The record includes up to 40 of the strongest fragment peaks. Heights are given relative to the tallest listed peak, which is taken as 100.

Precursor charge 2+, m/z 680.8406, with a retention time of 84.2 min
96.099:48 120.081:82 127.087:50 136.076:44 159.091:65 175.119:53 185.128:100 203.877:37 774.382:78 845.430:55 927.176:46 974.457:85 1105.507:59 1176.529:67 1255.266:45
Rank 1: IAAMEAFASFFR
Confidence in the match: 99%
Modifications: none
Formula: C64H93N15O16S
Precursor mass error: +1.5 ppm
Matched intensity: 63%
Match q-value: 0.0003
Protein: Importin N-terminal domain-containing protein (ASPBRDRAFT_56481, A0A1L9UGB0)
Protein positions: 197-208
Residues whose order the peaks leave open: I1-A2, F7-F11
Assigned peaks: 185.128 b2 | 974.457 y8 | 120.081 immonium F | 774.382 y6 | 1176.529 y10 | 1105.507 y9 | 845.430 y7 | 175.119 y1

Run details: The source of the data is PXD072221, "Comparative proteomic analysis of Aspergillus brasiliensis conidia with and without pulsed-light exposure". Species of origin: Aspergillus brasiliensis CBS 101740. Sample details: strain: CBS 101740; material: conidia; treatment: pulsed light; dose: 1.24 J/cm2. Protein cleavage by trypsin. The spectra were recorded on Q Exactive HF.